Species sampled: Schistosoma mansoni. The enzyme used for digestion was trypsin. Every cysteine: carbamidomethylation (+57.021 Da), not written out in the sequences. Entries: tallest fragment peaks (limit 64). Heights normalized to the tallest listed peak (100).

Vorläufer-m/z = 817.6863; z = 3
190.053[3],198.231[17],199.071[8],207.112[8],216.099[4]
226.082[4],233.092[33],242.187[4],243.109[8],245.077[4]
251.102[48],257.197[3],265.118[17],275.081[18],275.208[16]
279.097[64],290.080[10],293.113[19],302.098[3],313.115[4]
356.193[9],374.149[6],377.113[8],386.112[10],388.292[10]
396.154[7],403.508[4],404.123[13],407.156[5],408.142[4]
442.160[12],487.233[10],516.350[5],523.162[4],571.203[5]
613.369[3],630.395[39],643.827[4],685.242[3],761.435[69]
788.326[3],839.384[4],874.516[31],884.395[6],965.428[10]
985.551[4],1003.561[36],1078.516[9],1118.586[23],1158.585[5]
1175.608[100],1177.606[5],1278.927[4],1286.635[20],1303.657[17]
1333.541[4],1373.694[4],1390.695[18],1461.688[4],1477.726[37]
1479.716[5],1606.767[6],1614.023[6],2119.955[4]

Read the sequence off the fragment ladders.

The precursor, m/z 817.6863 with charge state 3+, has neutral mass 2450.037 Da.

y series | from C-terminus | start H2O + H+ (19.018):
y2 275.208: +256.190 = tentatively K + K
y3 388.292: +113.084 = L/I
y4 516.350: +128.058 = Q
y5 630.395: +114.045 = N
y6 761.435: +131.040 = M
y7 874.516: +113.081 = L/I
y8 1003.561: +129.045 = E
y9 1118.586: +115.025 = D
y10 1175.608: +57.022 = G
y11 1303.657: +128.049 = Q
y12 1390.695: +87.038 = S
y13 1477.726: +87.031 = S
y14 1606.767: +129.041 = E
Last y ion to MH+: 844.28 = unidentified residues

From a start of one proton (1.007), the b ions read from the N-terminal end:
b2 279.097: +278.090 = tentatively D + Y, or F + M, or M + M(+15.99), order unknown
b3 442.160: +163.063 = Y
b4 571.203: +129.043 = E
b5 685.242: +114.039 = N

Joining the ladders at b 685.242 and y 1606.767: 160.04 = C(+57.02)

Sequence with mass gaps: (278.090 Da)YENCESSQGDELMNQL(256.190 Da). Any L could be I.

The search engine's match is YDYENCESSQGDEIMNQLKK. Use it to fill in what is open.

Gap 278.090 -> YD (278.090)
Gap 256.190 -> KK (256.190)
Its calculated mass is 2450.037 Da, and the precursor gives 2450.037.

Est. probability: 99%
What each peak is: [(275.208, "y2"), (388.292, "y3"), (516.350, "y4"), (630.395, "y5"), (761.435, "y6"), (874.516, "y7"), (1003.561, "y8"), (1118.586, "y9"), (1175.608, "y10"), (1303.657, "y11"), (1390.695, "y12"), (1477.726, "y13"), (1606.767, "y14"), (279.097, "b2"), (442.160, "b3"), (571.203, "b4"), (685.242, "b5"), (257.197, "y2-H2O"), (613.369, "y5-NH3"), (985.551, "y8-H2O"), (1158.585, "y10-NH3"), (1286.635, "y11-NH3"), (643.827, "y11-NH3^2"), (251.102, "a2"), (216.099, "int. SQ"), (242.187, "int. LK"), (243.109, "int. NQ"), (245.077, "int. DE"), (265.118, "int. YE-CO"), (275.081, "int. NC"), (290.080, "int. CE"), (293.113, "int. YE"), (302.098, "int. GDE"), (356.193, "int. NQL"), (374.149, "int. MNQ"), (377.113, "int. CES"), (386.112, "int. ENC-H2O"), (404.123, "int. ENC"), (407.156, "int. YEN"), (408.142, "int. DYE"), (487.233, "int. IMNQ")]